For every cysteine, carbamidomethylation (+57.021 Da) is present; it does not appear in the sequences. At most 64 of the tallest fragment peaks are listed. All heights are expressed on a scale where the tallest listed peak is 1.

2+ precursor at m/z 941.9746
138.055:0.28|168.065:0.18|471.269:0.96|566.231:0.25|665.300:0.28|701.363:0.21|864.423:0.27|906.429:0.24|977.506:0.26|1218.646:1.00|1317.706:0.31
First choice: DGQQHVQLLYTEPGAAR (0.90)
Formula: C81H127N25O27 | Calculated mass: 1881.9333 Da | Precursor error: +0.7 ppm | Intensity explained: 89% | Precursor neutral mass: 1881.935 Da | Order not fixed by the main ion series: D1-H5, Q7-L8, T11-E12, P13-R17
Interpreted peaks: y5 = 471.269; b5 = 566.231; b6 = 665.300; y7 = 701.363; y8 = 864.423; b8 = 906.429; y9 = 977.506; y11 = 1218.646; y12 = 1317.706

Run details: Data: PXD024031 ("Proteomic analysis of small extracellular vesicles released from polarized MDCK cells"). Sample origin: Canis lupus familiaris. Recorded for this sample: strain: MDCK; material: small extracellular vesicles (100,000 g pellet) from conditioned medium; medium: culture medium without fetal bovine serum. Cleavage enzyme: trypsin. The spectra were recorded on Q Exactive.